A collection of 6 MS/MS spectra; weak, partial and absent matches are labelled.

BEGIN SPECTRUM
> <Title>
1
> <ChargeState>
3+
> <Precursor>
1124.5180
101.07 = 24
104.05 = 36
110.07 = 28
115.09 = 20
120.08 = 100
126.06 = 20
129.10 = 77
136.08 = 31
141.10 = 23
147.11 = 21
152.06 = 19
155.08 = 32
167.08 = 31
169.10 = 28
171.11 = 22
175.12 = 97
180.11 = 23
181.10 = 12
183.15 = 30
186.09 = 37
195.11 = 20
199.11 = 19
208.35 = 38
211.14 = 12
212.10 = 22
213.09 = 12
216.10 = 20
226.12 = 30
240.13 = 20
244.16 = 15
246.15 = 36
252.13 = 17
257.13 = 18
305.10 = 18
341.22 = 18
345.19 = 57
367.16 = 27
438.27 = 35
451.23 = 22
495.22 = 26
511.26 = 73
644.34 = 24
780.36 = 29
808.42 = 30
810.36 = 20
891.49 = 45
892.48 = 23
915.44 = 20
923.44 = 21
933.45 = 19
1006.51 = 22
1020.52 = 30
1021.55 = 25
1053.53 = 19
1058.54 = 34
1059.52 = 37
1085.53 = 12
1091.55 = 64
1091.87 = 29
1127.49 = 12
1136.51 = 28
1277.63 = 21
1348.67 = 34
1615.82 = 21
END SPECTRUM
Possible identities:
1) TSRPS(+79.97)PSHTPFKS(+79.97)PSPGIEQAEGSASTLLSR picked at isotope +2 [40%]
2) TSRPS(+79.97)PSHTPFKSPS(+79.97)PGIEQAEGSASTLLSR picked at isotope +2 [20%]
3) TSRPSPSHT(+79.97)PFKS(+79.97)PSPGIEQAEGSASTLLSR picked at isotope +2 [10%]
4) anything else [30%]
Peaks accounted for (top candidate): Q immonium = 101.07, H immonium = 110.07, F immonium = 120.08, y1 = 175.12, int(GSA) = 216.10, b3 = 345.19, b5-H3PO4 = 511.26, y16++ = 808.42, y9 = 891.49, b9-H3PO4 = 933.45, y10 = 1020.52, y11 = 1091.55, y13 = 1348.67, y16 = 1615.82

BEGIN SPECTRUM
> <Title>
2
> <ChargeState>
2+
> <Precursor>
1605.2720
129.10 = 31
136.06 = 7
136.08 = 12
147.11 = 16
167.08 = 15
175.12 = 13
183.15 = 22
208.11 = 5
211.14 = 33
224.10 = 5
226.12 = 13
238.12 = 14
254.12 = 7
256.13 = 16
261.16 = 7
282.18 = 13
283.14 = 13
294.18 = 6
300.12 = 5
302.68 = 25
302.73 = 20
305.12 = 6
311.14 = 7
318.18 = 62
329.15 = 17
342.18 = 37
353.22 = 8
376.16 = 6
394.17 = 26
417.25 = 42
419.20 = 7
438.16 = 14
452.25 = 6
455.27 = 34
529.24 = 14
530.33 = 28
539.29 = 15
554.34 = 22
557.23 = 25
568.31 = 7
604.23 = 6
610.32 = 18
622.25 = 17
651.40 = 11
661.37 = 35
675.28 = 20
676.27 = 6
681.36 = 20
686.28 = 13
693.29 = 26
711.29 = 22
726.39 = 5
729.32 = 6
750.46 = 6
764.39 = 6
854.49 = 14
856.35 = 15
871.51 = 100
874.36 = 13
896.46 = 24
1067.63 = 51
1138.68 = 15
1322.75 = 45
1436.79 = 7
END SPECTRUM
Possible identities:
1) ESTSSPSAYPGSSPLAAT(+79.97)NPSAPVPIMLVGNK picked at isotope +2 [40%]
2) ESTSSPSAYPGSS(+79.97)PLAATNPSAPVPIMLVGNK picked at isotope +2 [25%]
3) ESTSS(+79.97)PSAYPGSSPLAATNPSAPVPIMLVGNK picked at isotope +2 [10%]
4) ESTSSPSAYPGS(+79.97)SPLAATNPSAPVPIMLVGNK picked at isotope +2 [5%]
5) anything else [20%]
From protein: Protein ras-2 (ras-2, Q01387) | Organism: Neurospora crassa
Peaks accounted for (top candidate): y1-H2O = 129.10, Y immonium = 136.08, y1 = 147.11, int(PSA-H2O) = 238.12, int(PSA) = 256.13, y2 = 261.16, int(PLA) = 282.18, int(PVP) = 294.18, b3-H2O = 300.12, y3 = 318.18, int(PGSS) = 329.15, int(PIM) = 342.18, int(PLAA) = 353.22, y4 = 417.25, int(PSAY) = 419.20, int(PSAPV) = 452.25, int(PIML) = 455.27, y5 = 530.33, int(PIMLV) = 554.34, y6 = 661.37, b7 = 676.27, b8-H2O = 729.32, y8-NH3 = 854.49, y8 = 871.51, y10 = 1067.63, y11 = 1138.68, y13 = 1322.75, y14 = 1436.79

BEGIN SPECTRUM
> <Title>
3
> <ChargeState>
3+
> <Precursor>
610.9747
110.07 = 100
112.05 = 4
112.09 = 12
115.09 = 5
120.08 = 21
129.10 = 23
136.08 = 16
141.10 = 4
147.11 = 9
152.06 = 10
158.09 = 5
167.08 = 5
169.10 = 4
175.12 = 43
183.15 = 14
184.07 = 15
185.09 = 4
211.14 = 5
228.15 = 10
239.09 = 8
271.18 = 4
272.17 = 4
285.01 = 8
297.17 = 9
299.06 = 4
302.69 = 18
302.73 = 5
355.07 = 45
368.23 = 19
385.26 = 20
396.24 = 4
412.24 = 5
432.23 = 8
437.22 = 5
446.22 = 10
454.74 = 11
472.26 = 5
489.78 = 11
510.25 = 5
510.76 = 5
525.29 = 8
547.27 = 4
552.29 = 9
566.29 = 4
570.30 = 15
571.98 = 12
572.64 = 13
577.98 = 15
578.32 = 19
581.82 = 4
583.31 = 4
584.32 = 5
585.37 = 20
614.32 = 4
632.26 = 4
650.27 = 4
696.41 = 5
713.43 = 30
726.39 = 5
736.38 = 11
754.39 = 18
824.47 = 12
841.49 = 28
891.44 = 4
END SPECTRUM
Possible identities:
1) RAS(+79.97)VSSPSHQQSIPLR picked at isotope +1 [80%]
2) RASVSS(+79.97)PSHQQSIPLR picked at isotope +1 [15%]
From protein: Calcium-channel protein CCH1 (smco-1, Q7SCM1) | Organism: Neurospora crassa
Peaks accounted for (top candidate): H immonium = 110.07, R-NH3 immonium = 112.09, y1-NH3 = 158.09, int(SP-H2O) = 167.08, y1 = 175.12, int(IP-CO) = 183.15, int(SP) = 185.09, int(IP) = 211.14, b2 = 228.15, b4-NH3++ = 239.09, y2-NH3 = 271.18, b3-H3PO4 = 297.17, y3-NH3 = 368.23, y3 = 385.26, b4-H3PO4 = 396.24, y7-H2O++ = 412.24, b9-H3PO4++ = 446.22, y8++ = 489.78, b10-H3PO4++ = 510.25, b10-H3PO4++ 13C = 510.76, b6-H3PO4 = 570.30, precursor-H3PO4+++ = 577.98, precursor-H3PO4+++ 13C = 578.32, y10++ = 581.82, y5 = 585.37, b6-H2O = 650.27, y6-NH3 = 696.41, y6 = 713.43, b8-H3PO4 = 754.39, y7-NH3 = 824.47, y7 = 841.49, b9-H3PO4 = 891.44

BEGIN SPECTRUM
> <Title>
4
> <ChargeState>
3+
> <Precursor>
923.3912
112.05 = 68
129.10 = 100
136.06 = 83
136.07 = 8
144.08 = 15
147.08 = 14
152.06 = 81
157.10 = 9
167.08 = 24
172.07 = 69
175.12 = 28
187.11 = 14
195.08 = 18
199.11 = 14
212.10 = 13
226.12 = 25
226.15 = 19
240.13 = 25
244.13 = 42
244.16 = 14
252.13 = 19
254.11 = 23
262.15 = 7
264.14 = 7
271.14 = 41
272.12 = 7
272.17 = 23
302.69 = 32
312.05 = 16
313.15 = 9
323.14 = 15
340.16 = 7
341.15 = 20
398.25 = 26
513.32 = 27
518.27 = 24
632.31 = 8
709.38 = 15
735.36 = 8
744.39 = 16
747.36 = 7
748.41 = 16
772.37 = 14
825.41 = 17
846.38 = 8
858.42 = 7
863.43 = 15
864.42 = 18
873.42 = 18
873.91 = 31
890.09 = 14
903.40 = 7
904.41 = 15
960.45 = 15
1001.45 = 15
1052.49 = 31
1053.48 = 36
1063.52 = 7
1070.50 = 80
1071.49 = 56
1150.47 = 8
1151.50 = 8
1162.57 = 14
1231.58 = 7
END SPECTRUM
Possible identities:
1) NGVSPT(+79.97)TGAN(+0.98)YTEKVPS(+79.97)NGTNGAQSR [20%]
2) NGVSPTT(+79.97)GANYTEKVPS(+79.97)NGTNGAQSR picked at isotope +1 [10%]
3) NGVSPT(+79.97)TGANYTEKVPS(+79.97)NGTNGAQSR picked at isotope +1 [10%]
4) NGVSPTTGANYT(+79.97)EKVPS(+79.97)NGTNGAQSR picked at isotope +1 [10%]
5) anything else [50%]
Peaks accounted for (top candidate): Y immonium = 136.07, a2 = 144.08, b2 = 172.07, y1 = 175.12, int(GVS-H2O) = 226.12, int(GVS) = 244.13, b3-NH3 = 254.11, y2 = 262.15, b3 = 271.14, b4-H2O = 340.16, b4-NH3 = 341.15, y5 = 518.27, y6 = 632.31, y8-H2O = 772.37, y9 = 904.41, y11-H3PO4 = 1070.50, y11-H2O = 1150.47

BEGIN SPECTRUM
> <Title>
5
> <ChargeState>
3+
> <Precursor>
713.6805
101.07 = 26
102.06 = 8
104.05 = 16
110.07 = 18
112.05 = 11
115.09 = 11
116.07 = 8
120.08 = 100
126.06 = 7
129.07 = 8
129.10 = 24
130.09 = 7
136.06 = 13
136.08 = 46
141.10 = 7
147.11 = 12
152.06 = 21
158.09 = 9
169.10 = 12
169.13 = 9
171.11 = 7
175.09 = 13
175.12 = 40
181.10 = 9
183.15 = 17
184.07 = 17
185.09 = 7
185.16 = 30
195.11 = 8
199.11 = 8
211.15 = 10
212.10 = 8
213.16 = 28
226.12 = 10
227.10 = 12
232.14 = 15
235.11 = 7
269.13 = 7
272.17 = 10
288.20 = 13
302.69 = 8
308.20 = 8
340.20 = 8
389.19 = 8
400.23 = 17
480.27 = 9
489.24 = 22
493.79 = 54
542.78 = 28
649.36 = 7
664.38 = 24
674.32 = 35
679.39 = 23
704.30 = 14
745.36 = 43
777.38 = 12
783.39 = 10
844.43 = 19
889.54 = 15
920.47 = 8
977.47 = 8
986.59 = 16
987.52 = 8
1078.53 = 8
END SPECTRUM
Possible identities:
1) ASQPSS(+79.97)PLLVSFVAGQGAEGR picked at isotope +1 [45%]
2) ASQPS(+79.97)SPLLVSFVAGQGAEGR picked at isotope +1 [20%]
3) AS(+79.97)QPSSPLLVSFVAGQGAEGR picked at isotope +1 [15%]
4) anything else [20%]
From protein: non-specific serine/threonine protein kinase (stk-12, Q7S2I4) | Organism: Neurospora crassa
Peaks accounted for (top candidate): Q immonium = 101.07, E immonium = 102.06, F immonium = 120.08, y1-NH3 = 158.09, y1 = 175.12, y3++ = 181.10, y2 = 232.14, b3-H2O = 269.13, y5 = 489.24, y7 = 674.32, y8 = 745.36, y9 = 844.43, y11 = 1078.53

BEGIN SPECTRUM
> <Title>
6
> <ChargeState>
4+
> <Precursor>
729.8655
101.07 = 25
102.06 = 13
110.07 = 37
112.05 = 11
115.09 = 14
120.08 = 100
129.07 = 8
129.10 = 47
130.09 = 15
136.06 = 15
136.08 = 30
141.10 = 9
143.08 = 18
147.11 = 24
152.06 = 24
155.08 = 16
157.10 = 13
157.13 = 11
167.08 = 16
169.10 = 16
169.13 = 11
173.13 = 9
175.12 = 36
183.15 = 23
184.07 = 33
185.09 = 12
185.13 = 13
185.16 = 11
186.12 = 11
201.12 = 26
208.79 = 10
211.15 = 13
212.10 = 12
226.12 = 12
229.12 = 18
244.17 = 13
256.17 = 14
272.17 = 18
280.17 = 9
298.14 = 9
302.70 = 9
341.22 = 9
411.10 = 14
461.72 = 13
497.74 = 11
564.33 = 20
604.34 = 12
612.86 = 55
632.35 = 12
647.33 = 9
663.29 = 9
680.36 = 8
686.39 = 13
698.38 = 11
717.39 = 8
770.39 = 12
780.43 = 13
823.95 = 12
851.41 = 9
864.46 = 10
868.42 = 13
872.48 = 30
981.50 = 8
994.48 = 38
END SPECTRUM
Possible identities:
1) AALYS(+79.97)PITM(+15.99)QPSSTFPPISTITSRPR picked at isotope +1 [80%]
2) AALYSPIT(+79.97)M(+15.99)QPSSTFPPISTITSRPR picked at isotope +1 [5%]
3) anything else [15%]
From protein: COPII coat assembly protein sec16 (sec16, Q9HEC9) | Organism: Neurospora crassa
Peaks accounted for (top candidate): Q immonium = 101.07, a2 = 115.09, F immonium = 120.08, Y immonium = 136.08, b2 = 143.08, y1 = 175.12, b3 = 256.17, y2 = 272.17, y10++ = 564.33, y11-NH3++ = 604.34, y11++ = 612.86, y12++ = 686.39, b7-H3PO4 = 698.38, y14++ = 780.43, y15++ = 823.95, y16++ = 872.48

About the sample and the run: Sample origin: Neurospora crassa. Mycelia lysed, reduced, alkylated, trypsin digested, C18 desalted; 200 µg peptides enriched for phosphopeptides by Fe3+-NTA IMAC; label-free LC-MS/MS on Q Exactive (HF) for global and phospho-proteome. Enzyme: trypsin.